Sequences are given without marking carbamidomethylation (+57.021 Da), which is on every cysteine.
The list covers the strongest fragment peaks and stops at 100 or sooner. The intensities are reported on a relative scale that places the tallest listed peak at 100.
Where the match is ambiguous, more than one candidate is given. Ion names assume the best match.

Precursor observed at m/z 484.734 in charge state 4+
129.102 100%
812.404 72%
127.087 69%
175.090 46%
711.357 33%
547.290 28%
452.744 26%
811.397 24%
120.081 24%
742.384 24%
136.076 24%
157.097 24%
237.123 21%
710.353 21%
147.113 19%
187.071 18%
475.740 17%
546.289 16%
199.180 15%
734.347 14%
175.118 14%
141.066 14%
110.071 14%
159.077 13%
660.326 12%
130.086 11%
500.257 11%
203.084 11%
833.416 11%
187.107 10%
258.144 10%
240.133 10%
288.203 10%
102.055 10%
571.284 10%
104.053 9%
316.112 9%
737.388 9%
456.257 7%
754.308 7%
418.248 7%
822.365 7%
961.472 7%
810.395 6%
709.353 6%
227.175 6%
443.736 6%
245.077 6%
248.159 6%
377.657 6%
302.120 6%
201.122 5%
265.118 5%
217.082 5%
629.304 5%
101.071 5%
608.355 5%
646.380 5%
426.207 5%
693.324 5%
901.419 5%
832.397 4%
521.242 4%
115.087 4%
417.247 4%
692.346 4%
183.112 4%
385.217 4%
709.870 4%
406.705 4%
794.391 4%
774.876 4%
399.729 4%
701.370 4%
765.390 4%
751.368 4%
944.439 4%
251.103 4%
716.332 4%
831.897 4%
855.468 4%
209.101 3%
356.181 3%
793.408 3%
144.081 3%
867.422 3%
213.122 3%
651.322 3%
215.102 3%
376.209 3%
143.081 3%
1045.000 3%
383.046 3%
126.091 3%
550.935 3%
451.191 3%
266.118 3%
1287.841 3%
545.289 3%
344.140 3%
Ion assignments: 147.11 = y1+ | 248.16 = y2+ | 385.22 = y3+ | 456.26 = y4+ | 571.28 = y5+ | 734.35 = y6+ | 833.42 = y7+ | 961.47 = y8+ | 545.29 = y9++ | 660.33 = y11++ | 709.87 = y12++ | 831.90 = y14++ | 867.42 = y15++ | 203.08 = b2+ | 129.10 = y1-H2O+ | 130.09 = y1-NH3+ | 716.33 = y6-H2O+ | 944.44 = y8-NH3+ | 651.32 = y11-H2O++ | 765.39 = y13-H2O++ | 175.09 = a2+ | 316.11 = internal-ADE | 101.07 = immonium Q | 102.06 = immonium E | 104.05 = immonium M | 110.07 = immonium H | 136.08 = immonium Y | 832.40 = y14++ isotope
First choice: AMADEVTEKQVYDAHTK
Estimated confidence: very high
Formula: C82H130N22O30S
Calculated mass: 1934.9044 Da
Cleavages seen: 13 of 16
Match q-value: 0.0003
Protein match: Caveolin-1 (Cav1, P49817)
Location: 31-47
Species: Mus musculus
Order not shown by the fragments: A1-M2, D4-E5, T7-E8

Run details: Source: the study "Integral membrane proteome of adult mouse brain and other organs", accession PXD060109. Species sampled: Mus musculus. The proteins were cleaved with trypsin.